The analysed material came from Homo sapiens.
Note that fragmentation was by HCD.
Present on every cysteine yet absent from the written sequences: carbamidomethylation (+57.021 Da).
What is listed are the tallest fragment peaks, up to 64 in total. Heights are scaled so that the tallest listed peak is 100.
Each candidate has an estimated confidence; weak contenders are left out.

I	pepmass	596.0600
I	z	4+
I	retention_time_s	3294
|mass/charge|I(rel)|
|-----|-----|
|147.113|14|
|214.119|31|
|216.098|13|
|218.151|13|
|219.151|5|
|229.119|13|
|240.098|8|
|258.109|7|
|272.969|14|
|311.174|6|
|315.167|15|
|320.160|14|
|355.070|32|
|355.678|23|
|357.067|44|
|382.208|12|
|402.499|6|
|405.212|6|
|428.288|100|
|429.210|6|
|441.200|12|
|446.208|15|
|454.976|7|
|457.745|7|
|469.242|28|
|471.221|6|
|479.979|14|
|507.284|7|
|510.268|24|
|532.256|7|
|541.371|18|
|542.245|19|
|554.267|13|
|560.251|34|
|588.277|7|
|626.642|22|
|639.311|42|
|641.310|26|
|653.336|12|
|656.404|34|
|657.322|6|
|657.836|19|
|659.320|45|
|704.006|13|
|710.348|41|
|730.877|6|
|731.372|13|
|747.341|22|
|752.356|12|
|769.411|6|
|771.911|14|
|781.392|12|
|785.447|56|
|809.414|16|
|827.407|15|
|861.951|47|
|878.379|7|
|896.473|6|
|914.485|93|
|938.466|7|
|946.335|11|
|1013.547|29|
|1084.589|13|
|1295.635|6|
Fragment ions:
| m/z | ion |
|---|---|
| 147.113 | y1 |
| 214.119 | b3 |
| 216.098 | internal SGA |
| 218.151 | y2 |
| 229.119 | internal VE |
| 240.098 | internal QE-H2O |
| 258.109 | internal QE |
| 311.174 | internal PAAA |
| 315.167 | internal SGAV |
| 382.208 | internal PAAAA |
| 428.288 | y4 |
| 457.745 | y8(2+) |
| 507.284 | y9(2+) |
| 510.268 | internal PAAAAQ |
| 532.256 | a7 |
| 541.371 | y5 |
| 542.245 | b7-H2O |
| 560.251 | b7 |
| 641.310 | b8-H2O |
| 656.404 | y6 |
| 659.320 | b8 |
| 785.447 | y7 |
| 827.407 | b10 |
| 861.951 | y17(2+) |
| 896.473 | y8-H2O |
| 914.485 | y8 |
| 1013.547 | y9 |
| 1084.589 | y10 |
Suggested sequence: GGVMSGAVPAAAAQEAVEEDIPIAK
Reliability: high, 90%
Also possible: nothing close
Modifications: none
Calculated monoisotopic mass: 2380.1944 Da
Precursor mass error: +6.9 ppm
Explained intensity: 57%
Protein's organism: Homo sapiens
Residues the ladder does not order: G1-V3, M4-A7, P9-A10, A11-E15, P22-I23